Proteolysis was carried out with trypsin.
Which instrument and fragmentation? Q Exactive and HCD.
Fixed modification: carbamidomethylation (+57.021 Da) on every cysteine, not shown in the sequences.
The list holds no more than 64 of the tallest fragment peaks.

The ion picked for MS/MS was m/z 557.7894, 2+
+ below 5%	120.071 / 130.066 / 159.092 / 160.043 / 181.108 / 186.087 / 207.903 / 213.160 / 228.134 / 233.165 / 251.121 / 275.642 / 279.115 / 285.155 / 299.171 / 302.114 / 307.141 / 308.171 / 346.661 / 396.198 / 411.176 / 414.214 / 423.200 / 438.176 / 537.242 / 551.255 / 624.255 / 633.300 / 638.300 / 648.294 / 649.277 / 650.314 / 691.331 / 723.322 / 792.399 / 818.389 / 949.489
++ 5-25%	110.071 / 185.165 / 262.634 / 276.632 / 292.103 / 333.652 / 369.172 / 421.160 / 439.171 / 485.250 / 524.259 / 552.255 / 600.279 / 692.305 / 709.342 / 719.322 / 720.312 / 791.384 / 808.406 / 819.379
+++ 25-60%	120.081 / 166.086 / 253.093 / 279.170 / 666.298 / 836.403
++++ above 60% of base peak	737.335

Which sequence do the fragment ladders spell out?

The precursor is at m/z 557.7894, its charge is 2+, and its neutral mass is 1113.564 Da.

Here is the b series, read from the N-terminus and starting from a proton (1.007):
b2 253.093: +252.086 = a gap (could be D + H, in either order)
b3 439.171: +186.078 = W
b4 552.255: +113.084 = L/I
b5 666.298: +114.043 = N
b6 737.335: +71.037 = A
b7 836.403: +99.068 = V
b8 949.489: +113.086 = L/I
Remaining mass between the last b ion and MH+ - H2O: 147.07 = F

Combined: <252.086>WLNAVLF. These steps give only the mass of each gap. L is written for L/I.

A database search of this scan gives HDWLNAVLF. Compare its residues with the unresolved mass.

The gap of 252.086 is HD, calculated 252.086.
Total: 1113.561 Da calculated, 1113.564 Da from the precursor.

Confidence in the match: high
Ions assigned: imm H (110.071); imm F (120.081); imm W (159.092); y1 (166.086); VL-CO internal (185.165); NA internal (186.087); VL internal (213.160); LN internal (228.134); b2 (253.093); b4^2 (276.632); y2 (279.170); NAV internal (285.155); LNA internal (299.171); DW internal (302.114); b5^2 (333.652); b6^2 (369.172); a3 (411.176); WLN internal (414.214); b3-H2O (421.160); b3 (439.171); WLNA internal (485.250); a4 (524.259); b4 (552.255); a5 (638.300); b5-H2O (648.294); b5-NH3 (649.277); b5 (666.298); a6 (709.342); b6-H2O (719.322); b6-NH3 (720.312); b6 (737.335); a7 (808.406); b7-H2O (818.389); b7-NH3 (819.379); b7 (836.403); b8 (949.489)